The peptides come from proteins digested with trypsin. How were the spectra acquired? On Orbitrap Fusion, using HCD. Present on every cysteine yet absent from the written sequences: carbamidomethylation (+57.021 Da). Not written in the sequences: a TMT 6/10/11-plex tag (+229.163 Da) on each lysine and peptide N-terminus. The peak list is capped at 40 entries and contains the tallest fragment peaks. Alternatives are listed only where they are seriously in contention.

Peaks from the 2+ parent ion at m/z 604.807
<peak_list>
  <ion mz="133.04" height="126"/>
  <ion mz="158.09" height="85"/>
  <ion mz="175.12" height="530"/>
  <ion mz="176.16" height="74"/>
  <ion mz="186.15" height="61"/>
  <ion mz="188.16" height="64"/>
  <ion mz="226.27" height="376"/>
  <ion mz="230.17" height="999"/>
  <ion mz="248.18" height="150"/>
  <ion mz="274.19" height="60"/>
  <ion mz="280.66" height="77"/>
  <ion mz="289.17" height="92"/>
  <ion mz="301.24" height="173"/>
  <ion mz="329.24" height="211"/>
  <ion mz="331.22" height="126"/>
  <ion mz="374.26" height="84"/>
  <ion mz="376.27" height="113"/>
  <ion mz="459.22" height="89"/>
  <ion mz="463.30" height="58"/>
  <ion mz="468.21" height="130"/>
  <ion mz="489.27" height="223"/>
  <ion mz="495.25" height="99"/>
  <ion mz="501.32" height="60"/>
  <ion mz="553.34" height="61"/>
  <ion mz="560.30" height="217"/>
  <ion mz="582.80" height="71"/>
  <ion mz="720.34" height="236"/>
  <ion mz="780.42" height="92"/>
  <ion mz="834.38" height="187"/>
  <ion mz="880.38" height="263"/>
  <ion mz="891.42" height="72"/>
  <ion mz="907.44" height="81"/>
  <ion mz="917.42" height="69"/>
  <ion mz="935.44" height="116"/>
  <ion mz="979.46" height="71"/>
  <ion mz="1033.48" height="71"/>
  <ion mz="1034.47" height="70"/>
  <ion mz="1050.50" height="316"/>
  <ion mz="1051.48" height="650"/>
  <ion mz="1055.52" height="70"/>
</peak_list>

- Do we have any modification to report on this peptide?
  No.

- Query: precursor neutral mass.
  Using (m/z − 1.00728) × 2, the mass is 1207.599 Da.

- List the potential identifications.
  VCACNTVR [99%]

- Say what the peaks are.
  [(230.17, "intact tag"), (175.12, "y1"), (880.38, "y7"), (720.34, "b4"), (489.27, "b2"), (560.30, "b3"), (329.24, "b1"), (834.38, "b5"), (301.24, "a1"), (133.04, "immonium C(cam)"), (935.44, "b6"), (158.09, "y1-17"), (917.42, "b6-18"), (274.19, "y2")]

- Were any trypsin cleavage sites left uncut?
  No missed cleavages.